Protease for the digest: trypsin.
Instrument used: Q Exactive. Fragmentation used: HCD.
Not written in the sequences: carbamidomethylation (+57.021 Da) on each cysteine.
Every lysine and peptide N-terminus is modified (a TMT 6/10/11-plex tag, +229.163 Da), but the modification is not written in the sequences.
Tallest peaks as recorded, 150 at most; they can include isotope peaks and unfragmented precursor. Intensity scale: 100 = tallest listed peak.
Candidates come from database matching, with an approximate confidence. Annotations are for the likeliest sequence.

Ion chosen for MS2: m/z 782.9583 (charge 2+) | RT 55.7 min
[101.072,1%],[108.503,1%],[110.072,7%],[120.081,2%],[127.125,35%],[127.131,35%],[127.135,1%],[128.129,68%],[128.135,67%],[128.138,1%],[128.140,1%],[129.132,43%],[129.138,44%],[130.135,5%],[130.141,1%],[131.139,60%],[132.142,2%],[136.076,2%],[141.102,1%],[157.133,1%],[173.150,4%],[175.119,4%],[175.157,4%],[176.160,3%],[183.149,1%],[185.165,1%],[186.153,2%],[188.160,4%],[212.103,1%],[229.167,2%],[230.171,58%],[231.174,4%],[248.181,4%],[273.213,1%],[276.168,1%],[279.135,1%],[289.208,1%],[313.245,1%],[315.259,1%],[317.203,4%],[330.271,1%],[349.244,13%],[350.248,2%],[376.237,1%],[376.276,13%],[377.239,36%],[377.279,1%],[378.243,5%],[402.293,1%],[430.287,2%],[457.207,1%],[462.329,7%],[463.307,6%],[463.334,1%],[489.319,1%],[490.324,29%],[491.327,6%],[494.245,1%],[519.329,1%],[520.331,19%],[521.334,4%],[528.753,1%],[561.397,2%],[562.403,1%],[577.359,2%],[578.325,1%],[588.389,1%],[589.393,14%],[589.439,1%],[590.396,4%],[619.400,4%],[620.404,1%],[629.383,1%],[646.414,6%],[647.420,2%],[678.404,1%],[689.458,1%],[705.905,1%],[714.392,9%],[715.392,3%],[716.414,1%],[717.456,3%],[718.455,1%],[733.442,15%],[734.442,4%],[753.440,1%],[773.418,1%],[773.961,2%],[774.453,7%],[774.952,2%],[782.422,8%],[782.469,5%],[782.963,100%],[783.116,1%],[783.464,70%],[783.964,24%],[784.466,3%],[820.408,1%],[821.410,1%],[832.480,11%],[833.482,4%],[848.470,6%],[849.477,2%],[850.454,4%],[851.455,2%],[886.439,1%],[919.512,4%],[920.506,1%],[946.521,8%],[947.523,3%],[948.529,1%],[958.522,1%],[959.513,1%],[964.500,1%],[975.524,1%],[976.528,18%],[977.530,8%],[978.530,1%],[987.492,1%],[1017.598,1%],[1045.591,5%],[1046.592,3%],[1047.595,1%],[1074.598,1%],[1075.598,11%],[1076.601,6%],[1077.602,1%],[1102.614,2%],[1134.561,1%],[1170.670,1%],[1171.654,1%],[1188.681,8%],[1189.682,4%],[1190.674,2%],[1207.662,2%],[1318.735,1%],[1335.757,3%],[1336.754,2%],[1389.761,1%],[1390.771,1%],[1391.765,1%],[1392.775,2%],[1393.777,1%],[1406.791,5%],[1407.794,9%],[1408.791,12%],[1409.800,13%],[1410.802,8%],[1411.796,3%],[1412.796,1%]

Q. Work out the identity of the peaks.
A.
ion	m/z
imm. F	120.081
reporter ion	127.125
reporter ion	127.131
reporter ion	127.135
reporter ion	128.129
reporter ion	128.135
reporter ion	128.138
reporter ion	128.140
reporter ion	129.132
reporter ion	129.138
reporter ion	130.135
reporter ion	130.141
reporter ion	131.139
reporter ion M+1	132.142
intact tag	230.171
intact tag M+1	231.174
a1	349.244
a1 M+1	350.248
y1	376.276
b1	377.239
y1 M+1	377.279
b1 M+1	378.243
a2	462.329
y2	463.307
a2 M+1	463.334
b2	490.324
b2 M+1	491.327
y3	520.331
y3 M+1	521.334
a3	561.397
a3 M+1	562.403
b3	589.393
b3 M+1	590.396
y4	619.400
y4 M+1	620.404
b4	646.414
b4 M+1	647.420
a5	689.458
y5-NH3	716.414
b5	717.456
b5 M+1	718.455
y5	733.442
y5 M+1	734.442
precursor-H2O++	773.961
precursor-NH3++	774.453
precursor-NH3++ M+1	774.952
precursor++	782.963
precursor++ M+1	783.464
precursor++ M+2	783.964
precursor++ M+3	784.466
b6	832.480
b6 M+1	833.482
y6	848.470
y6 M+1	849.477
y7	919.512
b7	946.521
b7 M+1	947.523
b7 M+2	948.529
y8-H2O	958.522
y8	976.528
y8 M+1	977.530
y8 M+2	978.530
a8	1017.598
b8	1045.591
b8 M+1	1046.592
b8 M+2	1047.595
y9	1075.598
y9 M+1	1076.601
y9 M+2	1077.602
b9	1102.614
y10-H2O	1170.670
y10	1188.681
y10 M+1	1189.682

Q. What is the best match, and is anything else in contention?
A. {"FIVGADNVGSK": "99%"}

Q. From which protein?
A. 60S acidic ribosomal protein P0 (RPLP0, I3KTM3), residues 28 to 38.

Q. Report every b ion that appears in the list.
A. b1, b2, b3, b4, b5, b6, b7, b8 and b9.

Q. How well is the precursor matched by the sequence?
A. By calculation the m/z is 782.9586, which means an error of -0.4 ppm.